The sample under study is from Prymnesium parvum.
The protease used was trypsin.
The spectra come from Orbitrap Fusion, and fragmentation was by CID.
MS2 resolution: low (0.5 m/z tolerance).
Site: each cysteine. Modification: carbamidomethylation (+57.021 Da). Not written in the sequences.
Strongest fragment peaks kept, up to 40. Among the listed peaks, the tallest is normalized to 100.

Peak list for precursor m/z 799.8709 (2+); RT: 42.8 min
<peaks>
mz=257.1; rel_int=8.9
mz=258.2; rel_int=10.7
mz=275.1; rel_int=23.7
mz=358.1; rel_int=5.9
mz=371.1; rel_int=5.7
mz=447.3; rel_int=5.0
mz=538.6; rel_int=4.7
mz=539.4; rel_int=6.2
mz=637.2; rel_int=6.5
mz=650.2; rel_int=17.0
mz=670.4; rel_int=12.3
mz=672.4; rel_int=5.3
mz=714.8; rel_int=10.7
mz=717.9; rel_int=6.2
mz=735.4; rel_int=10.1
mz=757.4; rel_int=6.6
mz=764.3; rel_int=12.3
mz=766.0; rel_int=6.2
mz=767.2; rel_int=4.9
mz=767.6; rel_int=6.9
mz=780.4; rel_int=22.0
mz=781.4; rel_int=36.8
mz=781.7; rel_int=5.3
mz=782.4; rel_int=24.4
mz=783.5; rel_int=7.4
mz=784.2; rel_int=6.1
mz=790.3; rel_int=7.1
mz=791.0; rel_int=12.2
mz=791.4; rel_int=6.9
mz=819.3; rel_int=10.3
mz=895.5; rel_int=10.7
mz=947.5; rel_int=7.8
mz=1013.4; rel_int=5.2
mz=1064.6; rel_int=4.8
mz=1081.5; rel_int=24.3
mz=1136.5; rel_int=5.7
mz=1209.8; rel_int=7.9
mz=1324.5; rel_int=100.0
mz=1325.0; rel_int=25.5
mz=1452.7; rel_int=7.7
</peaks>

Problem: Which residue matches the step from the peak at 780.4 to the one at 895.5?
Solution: A residue mass of 115.0, that of aspartate (D), matches the observed gap of 115.1.

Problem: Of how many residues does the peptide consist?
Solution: Residue count: 14.

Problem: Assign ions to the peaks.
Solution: 275.1 is y2 +QK, 780.4 is y6, 895.5 is y7 +D, 1081.5 is y9 +GE, 650.2 is y11^2 +AF, 714.8 is y12^2 +E, 371.1 is b4, 819.3 is b8, 1209.8 is b11 +RYA, 1324.5 is b12 +D, 1452.7 is b13 +Q, 257.1 is y2-H2O, 258.2 is y2-NH3, 1064.6 is y9-NH3, 947.5 is a9, 791.0 is prec-H2O^2

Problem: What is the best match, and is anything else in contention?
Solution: VAEAFGEDRYADQK
Confidence: confident

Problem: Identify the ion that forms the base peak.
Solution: The peak at m/z 1324.5 comes from b12, that is, the first 12 residues (VAEAFGEDRYAD), charge 1+.

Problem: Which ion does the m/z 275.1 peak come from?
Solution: m/z 275.1 represents y2, namely the last 2 residues (QK), charge 1+.

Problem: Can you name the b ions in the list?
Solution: b4, b8, b11, b12 and b13.